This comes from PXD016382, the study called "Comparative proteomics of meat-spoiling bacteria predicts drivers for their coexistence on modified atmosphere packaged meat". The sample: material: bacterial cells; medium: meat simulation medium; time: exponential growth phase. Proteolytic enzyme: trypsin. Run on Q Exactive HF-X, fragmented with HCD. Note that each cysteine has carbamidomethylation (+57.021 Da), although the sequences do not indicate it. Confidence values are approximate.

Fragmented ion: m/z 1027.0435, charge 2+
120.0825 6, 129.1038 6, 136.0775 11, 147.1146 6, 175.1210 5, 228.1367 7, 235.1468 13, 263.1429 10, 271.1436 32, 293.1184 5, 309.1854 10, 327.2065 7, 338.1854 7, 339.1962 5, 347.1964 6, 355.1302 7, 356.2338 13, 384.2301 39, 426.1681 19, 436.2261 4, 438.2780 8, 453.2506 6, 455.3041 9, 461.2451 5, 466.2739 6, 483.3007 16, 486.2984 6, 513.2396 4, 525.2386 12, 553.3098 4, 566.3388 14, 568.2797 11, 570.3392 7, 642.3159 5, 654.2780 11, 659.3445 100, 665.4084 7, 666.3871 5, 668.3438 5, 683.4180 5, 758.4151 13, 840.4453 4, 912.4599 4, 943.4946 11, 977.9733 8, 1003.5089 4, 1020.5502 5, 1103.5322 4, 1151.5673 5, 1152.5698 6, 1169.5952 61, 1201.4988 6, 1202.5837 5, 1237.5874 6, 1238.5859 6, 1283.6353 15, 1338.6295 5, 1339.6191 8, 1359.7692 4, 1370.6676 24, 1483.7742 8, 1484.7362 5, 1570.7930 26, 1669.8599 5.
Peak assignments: y1 147.1146; y3 347.1964; y4 461.2451; y6 659.3445; y7 758.4151; y9 943.4946; y11 1169.5952; y12 1283.6353; y13 1370.6676; y15 1570.7930; y16 1669.8599; b3 271.1436; b4 384.2301; b5 483.3007; b7 683.4180; y11-NH3 1152.5698; b5-NH3 466.2739; b6-NH3 553.3098; b7-H2O 665.4084; b7-NH3 666.3871; a2 129.1038; a4 356.2338; a5 455.3041; int. NL 228.1367; int. VNL 327.2065; int. PTNAE 513.2396
Interpretation: GVNLVSLSNPEGQVPTNAEK
Assignment confidence: secure, 99%
Elemental formula: C87H145N25O32 | Monoisotopic mass: 2052.0487 Da | Mass error: +11.5 ppm | Explained intensity: 61% | Bonds covered: 12 of 19 | Protein: DUF4357 domain-containing protein (RAK27_13200, A0AAW9K5Y7) | Neutral mass: 2052.072 Da | Residues the ladder does not order: G1-N3, S6-L7, P10-E11, G12-Q13, P15-T16, A18-E19